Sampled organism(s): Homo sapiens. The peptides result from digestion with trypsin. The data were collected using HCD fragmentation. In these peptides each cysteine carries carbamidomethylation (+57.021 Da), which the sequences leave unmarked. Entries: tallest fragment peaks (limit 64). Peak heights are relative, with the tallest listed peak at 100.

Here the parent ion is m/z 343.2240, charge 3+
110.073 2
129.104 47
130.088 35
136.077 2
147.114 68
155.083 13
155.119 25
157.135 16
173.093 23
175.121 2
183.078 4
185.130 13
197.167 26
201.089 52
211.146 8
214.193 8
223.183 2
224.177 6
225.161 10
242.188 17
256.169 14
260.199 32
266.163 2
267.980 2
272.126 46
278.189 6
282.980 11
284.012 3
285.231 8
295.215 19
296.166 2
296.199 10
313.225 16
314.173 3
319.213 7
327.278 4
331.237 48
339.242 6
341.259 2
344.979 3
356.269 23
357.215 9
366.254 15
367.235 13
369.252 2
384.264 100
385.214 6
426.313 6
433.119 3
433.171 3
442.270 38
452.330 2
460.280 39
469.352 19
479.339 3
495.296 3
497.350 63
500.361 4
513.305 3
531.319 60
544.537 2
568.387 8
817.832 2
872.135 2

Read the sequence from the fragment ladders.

The precursor, m/z 343.2240 with charge state 3+, has neutral mass 1026.650 Da.

y series (read from the C-terminus; start 19.018, water plus a proton):
y1 147.114: +128.096 = K
y2 260.199: +113.085 = L/I
y3 331.237: +71.038 = A
y4 460.280: +129.043 = E
y5 531.319: +71.039 = A
Intact peptide (MH+) less the final y ion: 496.34 = a gap (residues unknown)

Reading from the N-terminal end, the b series starts at a proton (1.007):
b2 242.188: +241.181 = a gap that may be K + L/I (this step gives no order)
b3 313.225: +71.037 = A
b4 384.264: +71.039 = A
b5 497.350: +113.086 = L/I
b6 568.387: +71.037 = A

Sequence with mass gaps: [241.181 Da]AALAEALK. I and L are not distinguished.

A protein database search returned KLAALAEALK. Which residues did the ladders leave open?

241.181 Da is KL, whose residues add up to 241.179.
Calculated mass 1026.644 Da; observed 1026.650 Da.

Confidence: 0.99
Peak identities: y1 147.11, y2 260.20, y3 331.24, y4 460.28, y5 531.32, y5^2 266.16, b2 242.19, b3 313.23, b4 384.26, b5 497.35, b6 568.39, y1-H2O 129.10, y1-NH3 130.09, y4-H2O 442.27, y5-H2O 513.31, b2-H2O 224.18, b2-NH3 225.16, b3-H2O 295.22, b3-NH3 296.20, b4-H2O 366.25, b4-NH3 367.24, b5-H2O 479.34, a2 214.19, a3 285.23, a4 356.27, a5 469.35, internal-LA-CO 157.14, internal-AE-CO 173.09, internal-AE-H2O 183.08, internal-LA 185.13, internal-AE 201.09, internal-LAA 256.17, internal-AEA 272.13, internal-LAE-H2O 296.17, internal-LAE 314.17, internal-LAAL 369.25, internal-ALAE 385.21